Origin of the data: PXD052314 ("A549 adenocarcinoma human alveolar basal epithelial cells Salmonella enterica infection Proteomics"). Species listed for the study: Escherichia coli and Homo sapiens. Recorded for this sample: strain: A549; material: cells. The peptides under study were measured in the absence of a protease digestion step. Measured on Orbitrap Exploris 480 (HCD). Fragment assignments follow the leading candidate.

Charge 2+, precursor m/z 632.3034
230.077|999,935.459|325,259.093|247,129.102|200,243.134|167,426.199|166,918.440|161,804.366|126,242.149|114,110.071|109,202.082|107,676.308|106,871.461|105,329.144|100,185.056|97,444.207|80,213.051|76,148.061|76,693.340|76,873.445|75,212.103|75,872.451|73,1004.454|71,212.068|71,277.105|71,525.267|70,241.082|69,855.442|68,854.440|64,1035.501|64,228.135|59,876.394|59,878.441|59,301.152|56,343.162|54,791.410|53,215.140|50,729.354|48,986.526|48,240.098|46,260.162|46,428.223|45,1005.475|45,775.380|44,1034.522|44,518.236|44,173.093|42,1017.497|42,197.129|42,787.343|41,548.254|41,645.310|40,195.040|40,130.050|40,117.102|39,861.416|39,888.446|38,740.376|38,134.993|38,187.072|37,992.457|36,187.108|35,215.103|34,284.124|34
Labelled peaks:
y2	260.162
y6	791.410
y7	878.441
y8	935.459
y9	1034.522
b2	230.077
b3	329.144
b6^2	301.152
b7	729.354
b8	876.394
b9	1004.454
y2-H2O	242.149
y2-NH3	243.134
y4-NH3	518.236
y7-NH3	861.416
y8-CH4SO	871.461
y8-NH3	918.440
y9-NH3	1017.497
b2-H2O	212.068
b2-NH3	213.051
a2	202.082
Peptide matches:
1) DNVGSKQM(ox)QQI (prob. 0.99)
Chemical formula: C50H86N16O20S; Error: -0.2 ppm; Cleavages seen: 8 of 10; Measured neutral mass: 1262.592 Da; Order not shown by the fragments: D1-N2, Q10-I11